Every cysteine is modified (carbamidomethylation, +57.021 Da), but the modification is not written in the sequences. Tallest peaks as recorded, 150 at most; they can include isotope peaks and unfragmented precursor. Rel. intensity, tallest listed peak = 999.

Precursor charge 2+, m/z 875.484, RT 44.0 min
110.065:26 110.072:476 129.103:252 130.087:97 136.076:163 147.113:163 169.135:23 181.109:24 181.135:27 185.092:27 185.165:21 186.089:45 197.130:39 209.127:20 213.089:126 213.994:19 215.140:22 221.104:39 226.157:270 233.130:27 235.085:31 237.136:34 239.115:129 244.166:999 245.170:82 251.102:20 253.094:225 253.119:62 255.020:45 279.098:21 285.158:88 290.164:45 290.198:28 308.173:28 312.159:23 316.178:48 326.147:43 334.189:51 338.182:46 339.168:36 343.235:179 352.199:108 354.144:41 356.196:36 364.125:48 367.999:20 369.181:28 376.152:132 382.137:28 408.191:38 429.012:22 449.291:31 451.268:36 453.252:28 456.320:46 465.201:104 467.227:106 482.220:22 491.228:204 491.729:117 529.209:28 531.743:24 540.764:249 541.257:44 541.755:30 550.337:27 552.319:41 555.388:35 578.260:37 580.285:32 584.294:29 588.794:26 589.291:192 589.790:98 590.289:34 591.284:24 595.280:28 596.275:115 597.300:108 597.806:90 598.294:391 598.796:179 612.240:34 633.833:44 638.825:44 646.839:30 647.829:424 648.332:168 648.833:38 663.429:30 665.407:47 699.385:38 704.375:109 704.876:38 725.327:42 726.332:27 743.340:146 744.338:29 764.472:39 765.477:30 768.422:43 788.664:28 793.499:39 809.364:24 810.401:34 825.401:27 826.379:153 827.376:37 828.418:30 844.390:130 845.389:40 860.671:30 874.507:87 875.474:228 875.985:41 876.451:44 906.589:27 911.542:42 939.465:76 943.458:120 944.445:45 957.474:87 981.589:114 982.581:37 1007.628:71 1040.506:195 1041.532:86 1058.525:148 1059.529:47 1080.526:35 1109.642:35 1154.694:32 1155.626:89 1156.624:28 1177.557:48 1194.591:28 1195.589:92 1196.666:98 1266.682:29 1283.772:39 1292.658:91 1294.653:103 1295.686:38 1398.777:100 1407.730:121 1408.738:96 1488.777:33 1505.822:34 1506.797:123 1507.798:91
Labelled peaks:
y1 +K: 147.11
y2 +P: 244.17
y3 +V: 343.24
y4 +I: 456.32
y5 +V: 555.39
y7 +TH: 793.50
y8 +I: 906.59
y9 +T: 1007.63
y10 +F: 1154.69
y12 +N[Deamidated]E: 1398.78
y13 2+ +H: 768.42
b2 +LT: 215.14
b3 +H: 352.20
b4 +N[Deamidated]: 467.23
b5 +E: 596.28
b6 +F: 743.34
b7 +T: 844.39
b8 +I: 957.47
b9 +T: 1058.53
b10 +H: 1195.59
b10 2+: 598.29
b11 +V: 1294.65
b11 2+: 647.83
b12 +I: 1407.73
b12 2+: 704.38
b13 +V: 1506.80
y1-H2O: 129.10
y1-NH3: 130.09
y2-H2O: 226.16
b2-H2O: 197.13
b3-H2O: 334.19
b5-H2O: 578.26
b6-H2O: 725.33
b7-H2O: 826.38
b8-H2O: 939.47
b9-H2O: 1040.51
b10-H2O: 1177.56
b10-H2O 2+: 589.29
b11-H2O 2+: 638.83
b13-H2O: 1488.78
internal TH-H2O: 221.10
internal HV: 237.14
internal TH: 239.12
internal HN[Deamidated]: 253.09
internal THV: 338.18
internal THN[Deamidated]: 354.14
internal HN[Deamidated]E-H2O: 364.13
internal HN[Deamidated]E: 382.14
internal HVIV: 449.29
internal ITHV: 451.27
internal TITH: 453.25
internal HN[Deamidated]EF: 529.21
immonium H: 110.07
y2 iso1: 245.17
b10-H2O 2+ iso1: 589.79
b10-H2O 2+ iso2: 590.29
b10 2+ iso1: 598.80
b11 2+ iso1: 648.33
b11 2+ iso2: 648.83
b12 2+ iso1: 704.88
b6-H2O iso1: 726.33
b6 iso1: 744.34
b7-H2O iso1: 827.38
b7 iso1: 845.39
b9 iso1: 1059.53
b12 iso1: 1408.74
b13 iso1: 1507.80
Sequence: LTHN[Deamidated]EFTITHVIVPK [0.99]
Modifications: deamidation on N4
Formula: C81H128N20O23
Calculated mass: 1748.9461 Da
Cleavages seen: 13 of 14
Residues the ladder does not order: L1-T2

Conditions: Source species: Homo sapiens. The digesting enzyme was trypsin. Note that fragmentation was by HCD.